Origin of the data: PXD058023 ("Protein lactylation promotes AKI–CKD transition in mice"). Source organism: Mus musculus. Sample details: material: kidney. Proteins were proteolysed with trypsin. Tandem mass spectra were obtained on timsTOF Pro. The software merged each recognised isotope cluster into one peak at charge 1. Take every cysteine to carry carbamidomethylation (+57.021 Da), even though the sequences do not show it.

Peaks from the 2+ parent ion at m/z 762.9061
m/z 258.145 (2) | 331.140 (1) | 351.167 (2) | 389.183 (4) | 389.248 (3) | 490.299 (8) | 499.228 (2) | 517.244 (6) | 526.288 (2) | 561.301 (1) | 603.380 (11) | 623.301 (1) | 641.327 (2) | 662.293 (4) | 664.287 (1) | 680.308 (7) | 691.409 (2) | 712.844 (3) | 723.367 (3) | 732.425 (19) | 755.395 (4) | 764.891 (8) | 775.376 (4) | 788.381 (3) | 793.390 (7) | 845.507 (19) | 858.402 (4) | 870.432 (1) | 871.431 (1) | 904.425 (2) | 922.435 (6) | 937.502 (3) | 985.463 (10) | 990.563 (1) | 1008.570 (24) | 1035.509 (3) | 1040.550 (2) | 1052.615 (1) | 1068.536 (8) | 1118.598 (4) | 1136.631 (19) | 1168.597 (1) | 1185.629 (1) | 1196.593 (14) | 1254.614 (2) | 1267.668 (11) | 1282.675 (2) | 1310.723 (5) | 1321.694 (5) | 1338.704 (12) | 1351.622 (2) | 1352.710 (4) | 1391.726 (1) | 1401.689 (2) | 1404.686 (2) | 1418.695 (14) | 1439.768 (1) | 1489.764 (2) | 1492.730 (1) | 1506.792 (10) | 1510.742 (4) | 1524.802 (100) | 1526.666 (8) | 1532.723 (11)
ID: SVAMQYLELTK[hydroxyisobutyryl]R - 0.90
Molecular formula: C67H113N17O21S
Theoretical neutral mass: 1523.8018 Da
Bond coverage: 9 of 11
Species: Mus musculus
Identified fragments: y2+ 389.248, y3+ 490.299, y4+ 603.380, y5+ 732.425, y6+ 845.507, y7+ 1008.570, y8+ 1136.631, y9+ 1267.668, y10+ 1338.704, b3+ 258.145, b4+ 389.183, b5+ 517.244, b6+ 680.308, b7+ 793.390, b8+ 922.435, b9+ 1035.509, y7-H2O+ 990.563, y10-NH3+ 1321.694, b5-H2O+ 499.228, b6-H2O+ 662.293, b7-H2O+ 775.376, b8-H2O+ 904.425, precursor+ 1524.802, internal AMQ 331.140